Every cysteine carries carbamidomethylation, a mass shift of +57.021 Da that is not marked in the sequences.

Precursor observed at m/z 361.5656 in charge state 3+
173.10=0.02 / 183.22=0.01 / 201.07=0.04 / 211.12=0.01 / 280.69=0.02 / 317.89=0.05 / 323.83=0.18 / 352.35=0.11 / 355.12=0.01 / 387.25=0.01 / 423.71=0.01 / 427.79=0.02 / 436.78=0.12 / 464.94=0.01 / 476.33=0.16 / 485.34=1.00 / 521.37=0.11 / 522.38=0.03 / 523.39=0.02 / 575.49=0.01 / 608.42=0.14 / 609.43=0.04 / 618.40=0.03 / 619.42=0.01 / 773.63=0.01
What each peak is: y7 773.63, y8^2+ 436.78, y9^2+ 485.34, y8-H2O^2+ 427.79, y9-H2O^2+ 476.33
Candidate: IPVIHSLPAK(+8)
Probability: 0.99
Mods: a heavy SILAC label on K10 | Chemical formula: C45[13C]6H87N11[15N]2O12 | Calculated monoisotopic mass: 1081.6739 Da | Precursor mass error: +1.0 ppm | Matched intensity: 60% | Bonds covered: 3 of 9 | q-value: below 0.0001 | Order not fixed by the main ion series: I4-K10

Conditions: The sample was taken from Staphylococcus aureus subsp. aureus str. Newman. Digestion protease: trypsin. Fragmentation method: CID. The fragment scans are low resolution (about ±0.5 m/z).